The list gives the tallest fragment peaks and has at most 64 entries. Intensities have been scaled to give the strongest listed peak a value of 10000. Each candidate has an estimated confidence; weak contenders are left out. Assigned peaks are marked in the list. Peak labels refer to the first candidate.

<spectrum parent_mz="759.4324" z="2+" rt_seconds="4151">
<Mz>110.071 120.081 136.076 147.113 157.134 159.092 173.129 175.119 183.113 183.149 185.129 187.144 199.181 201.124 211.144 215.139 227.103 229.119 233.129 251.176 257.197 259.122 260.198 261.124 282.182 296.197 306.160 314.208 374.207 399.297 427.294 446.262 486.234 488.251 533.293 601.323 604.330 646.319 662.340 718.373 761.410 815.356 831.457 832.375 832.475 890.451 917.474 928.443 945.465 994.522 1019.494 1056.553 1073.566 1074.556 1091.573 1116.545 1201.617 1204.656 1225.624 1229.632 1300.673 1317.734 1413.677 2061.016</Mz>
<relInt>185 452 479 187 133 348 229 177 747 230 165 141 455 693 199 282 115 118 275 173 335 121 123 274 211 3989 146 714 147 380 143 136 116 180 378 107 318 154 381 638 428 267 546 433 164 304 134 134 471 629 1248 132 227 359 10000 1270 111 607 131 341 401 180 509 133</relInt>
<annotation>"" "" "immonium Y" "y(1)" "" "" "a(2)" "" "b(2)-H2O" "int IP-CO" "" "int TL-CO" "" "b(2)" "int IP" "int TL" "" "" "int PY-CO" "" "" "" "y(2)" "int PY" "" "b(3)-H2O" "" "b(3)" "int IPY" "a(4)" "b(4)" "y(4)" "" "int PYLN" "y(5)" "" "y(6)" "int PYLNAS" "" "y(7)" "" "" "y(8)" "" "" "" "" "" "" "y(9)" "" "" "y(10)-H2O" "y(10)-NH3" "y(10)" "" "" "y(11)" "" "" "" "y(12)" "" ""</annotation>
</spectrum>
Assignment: VTLIPYLNASGELK
Posterior probability: 99%
PTMs: none | Chemical formula: C70H116N16O21 | Error: +0.1 ppm | Bonds covered: 11 of 13 | Neutral mass: 1516.850 Da | Specificity: one end was not made by the enzyme

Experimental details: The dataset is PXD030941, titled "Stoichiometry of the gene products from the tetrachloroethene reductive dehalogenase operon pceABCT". The digesting enzyme was trypsin. Instrument: Orbitrap Exploris 480.